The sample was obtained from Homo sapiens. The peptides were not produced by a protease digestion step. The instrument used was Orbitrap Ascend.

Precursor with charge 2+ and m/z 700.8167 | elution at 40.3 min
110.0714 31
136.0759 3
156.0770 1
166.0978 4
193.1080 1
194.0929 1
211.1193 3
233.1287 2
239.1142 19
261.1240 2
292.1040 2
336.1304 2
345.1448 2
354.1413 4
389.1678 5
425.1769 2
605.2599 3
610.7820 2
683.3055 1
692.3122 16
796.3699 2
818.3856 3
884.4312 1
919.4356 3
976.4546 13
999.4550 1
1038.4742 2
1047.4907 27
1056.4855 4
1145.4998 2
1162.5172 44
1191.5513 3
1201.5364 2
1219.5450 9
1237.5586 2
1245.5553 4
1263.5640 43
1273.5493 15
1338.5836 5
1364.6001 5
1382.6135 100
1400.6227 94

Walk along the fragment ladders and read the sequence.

Charge 2+ and m/z 700.8167 put the neutral mass of the precursor at 1399.619 Da.

y series, C-terminal end first, starting from the mass of water plus a proton (19.018):
y2 345.1448: +326.1270 = maybe Y + Y
y4 605.2599: +260.1151 = a gap, perhaps L/I + M(+15.99), or P + Y
y6 818.3856: +213.1257 = a gap, perhaps G + R, or N + V
y7 919.4356: +101.0500 = T
y8 976.4546: +57.0190 = G
y9 1047.4907: +71.0361 = A
y10 1162.5172: +115.0265 = D
y11 1263.5640: +101.0468 = T
The gap from the last y ion to the whole peptide (MH+) is 137.06, which corresponds to H

b series read N-terminus first; origin at a proton (1.007):
b2 239.1142: +238.1069 = a gap, perhaps H + T
b3 354.1413: +115.0271 = D
b4 425.1769: +71.0356 = A
b 796.3699: +371.1930 = a gap that this step does not resolve
b 1056.4855: +260.1156 = a gap, perhaps L/I + M(+15.99), or P + Y
b 1219.5450: +163.0595 = Y
Last b ion to whole peptide (MH+, less water): 163.07 = Y

These singly charged ions give only part of the sequence: HTDAGT[gap 213.1257][gap 260.1156]YY.

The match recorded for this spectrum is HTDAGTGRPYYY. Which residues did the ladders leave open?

213.1257 Da is GR, whose residues add up to 213.123.
260.1156 Da is PY, whose residues add up to 260.116.
Calculated mass 1399.616 Da; observed 1399.619 Da.

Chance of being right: 99%
Assigned peaks:
345.1448	y2
605.2599	y4
818.3856	y6
919.4356	y7
976.4546	y8
1047.4907	y9
1162.5172	y10
1263.5640	y11
239.1142	b2
354.1413	b3
425.1769	b4
796.3699	b8
1056.4855	b10
1219.5450	b11
1145.4998	y10-NH3
1245.5553	y11-H2O
336.1304	b3-H2O
1038.4742	b10-H2O
1201.5364	b11-H2O
211.1193	a2
1191.5513	a11
1400.6227	precursor
233.1287	int PY-CO
261.1240	int PY
110.0714	imm(H)
136.0759	imm(Y)